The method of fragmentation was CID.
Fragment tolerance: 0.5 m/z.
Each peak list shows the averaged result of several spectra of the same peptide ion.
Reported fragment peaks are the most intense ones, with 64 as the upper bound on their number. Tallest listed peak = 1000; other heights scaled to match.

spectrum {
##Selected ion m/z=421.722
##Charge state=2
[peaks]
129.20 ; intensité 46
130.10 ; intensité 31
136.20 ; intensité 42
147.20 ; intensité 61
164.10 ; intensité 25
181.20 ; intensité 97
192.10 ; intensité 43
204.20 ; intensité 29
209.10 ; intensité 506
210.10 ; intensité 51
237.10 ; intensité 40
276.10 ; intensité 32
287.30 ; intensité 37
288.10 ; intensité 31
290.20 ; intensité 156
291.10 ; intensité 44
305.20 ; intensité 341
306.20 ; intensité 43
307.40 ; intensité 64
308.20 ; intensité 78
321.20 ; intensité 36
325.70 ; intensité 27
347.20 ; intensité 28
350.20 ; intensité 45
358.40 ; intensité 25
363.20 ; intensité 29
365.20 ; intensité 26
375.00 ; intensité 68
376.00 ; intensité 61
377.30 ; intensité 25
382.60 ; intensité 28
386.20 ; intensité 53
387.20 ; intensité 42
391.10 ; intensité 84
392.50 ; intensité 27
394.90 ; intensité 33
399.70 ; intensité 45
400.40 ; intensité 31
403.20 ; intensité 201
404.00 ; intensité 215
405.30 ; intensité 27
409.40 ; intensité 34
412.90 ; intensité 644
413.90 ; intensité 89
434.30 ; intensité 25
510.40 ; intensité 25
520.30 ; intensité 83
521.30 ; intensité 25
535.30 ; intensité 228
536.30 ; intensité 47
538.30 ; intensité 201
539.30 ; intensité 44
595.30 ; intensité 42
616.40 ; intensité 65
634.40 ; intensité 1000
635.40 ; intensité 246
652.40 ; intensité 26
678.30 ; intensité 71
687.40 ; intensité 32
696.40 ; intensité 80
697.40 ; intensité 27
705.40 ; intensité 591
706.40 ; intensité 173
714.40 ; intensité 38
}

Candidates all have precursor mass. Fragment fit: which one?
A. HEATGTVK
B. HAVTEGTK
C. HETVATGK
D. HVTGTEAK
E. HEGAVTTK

HAVTEGTK, listed as B. The counts of b and y ions that match are 5 for A, 12 for B, 7 for C, 6 for D and 5 for E.

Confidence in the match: 99%
Matched peaks: [(147.20, "y1"), (181.20, "a2"), (209.10, "b2"), (290.20, "b3-H2O"), (305.20, "y3"), (308.20, "b3"), (412.90, "p-H2O++"), (434.30, "y4"), (520.30, "b5-H2O"), (521.30, "b5-H2O isotope"), (535.30, "y5"), (536.30, "y5 isotope"), (538.30, "b5"), (539.30, "b5 isotope"), (595.30, "b6"), (616.40, "y6-H2O"), (634.40, "y6"), (635.40, "y6 isotope"), (678.30, "b7-H2O"), (687.40, "y7-H2O"), (696.40, "b7"), (697.40, "b7 isotope"), (705.40, "y7"), (706.40, "y7 isotope")]